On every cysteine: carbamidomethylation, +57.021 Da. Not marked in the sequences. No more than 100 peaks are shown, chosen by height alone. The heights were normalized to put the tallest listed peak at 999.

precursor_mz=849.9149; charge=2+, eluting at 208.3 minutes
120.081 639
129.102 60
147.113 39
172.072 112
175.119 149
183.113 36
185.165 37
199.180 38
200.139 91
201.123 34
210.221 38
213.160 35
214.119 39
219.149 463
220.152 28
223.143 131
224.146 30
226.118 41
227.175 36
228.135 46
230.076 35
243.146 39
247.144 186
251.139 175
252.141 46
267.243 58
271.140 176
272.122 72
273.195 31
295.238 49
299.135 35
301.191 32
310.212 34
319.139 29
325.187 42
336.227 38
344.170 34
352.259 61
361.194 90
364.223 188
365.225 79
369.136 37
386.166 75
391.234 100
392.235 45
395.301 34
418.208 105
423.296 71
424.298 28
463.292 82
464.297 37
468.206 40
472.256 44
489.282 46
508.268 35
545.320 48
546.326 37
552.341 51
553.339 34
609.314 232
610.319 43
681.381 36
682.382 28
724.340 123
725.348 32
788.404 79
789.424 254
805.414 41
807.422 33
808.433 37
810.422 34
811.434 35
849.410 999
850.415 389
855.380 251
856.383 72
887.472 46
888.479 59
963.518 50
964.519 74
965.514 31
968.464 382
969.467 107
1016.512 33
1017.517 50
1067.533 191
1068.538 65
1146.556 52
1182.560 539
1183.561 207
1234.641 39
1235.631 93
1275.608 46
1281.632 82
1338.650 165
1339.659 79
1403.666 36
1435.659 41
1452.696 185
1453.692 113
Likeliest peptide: FVNGVDVLMDTFWR (very strong)
Elemental formula: C79H115N19O21S; Calculated monoisotopic mass: 1697.8236 Da; Cleavages seen: 11 of 13; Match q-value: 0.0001; Protein match: BRI3 binding protein (BRI3BP, A0A674GRX7); Residues: 75-88; Order not fixed by the main ion series: F1-V2, N3-G4
Fragment ions:
  120.081 immonium F
  1182.560 y9
  219.149 a2
  968.464 y7
  855.380 y6
  609.314 y4
  1183.561 y9 13C
  1067.533 y8
  247.144 b2
  1452.696 y12
  271.140 int(VNG)
  1338.650 b12
  175.119 y1
  724.340 y5
  1453.692 y12 13C
  172.072 int(NG)
  969.467 y7 13C
  418.208 b4
  1281.632 y10
  1339.659 b12 13C
  386.166 int(NGVD)
  272.122 int(GVD)
  856.383 y6 13C
  1068.538 y8 13C
  610.319 y4 13C
  1435.659 y12-NH3
  214.119 int(VN)
  185.165 int(VL-CO)
  213.160 int(VL)
  508.268 y3
  344.170 y2-NH3
  725.348 y5 13C
  220.152 a2 13C

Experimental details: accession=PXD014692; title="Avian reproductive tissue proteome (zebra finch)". The sample analysed here came from Taeniopygia guttata. Recorded for this sample: run type: fraction series; extract: RIPA buffer protein extract, SDS-PAGE in-gel tryptic digest. Cleaved with trypsin. Instrument and fragmentation method: Q Exactive, HCD.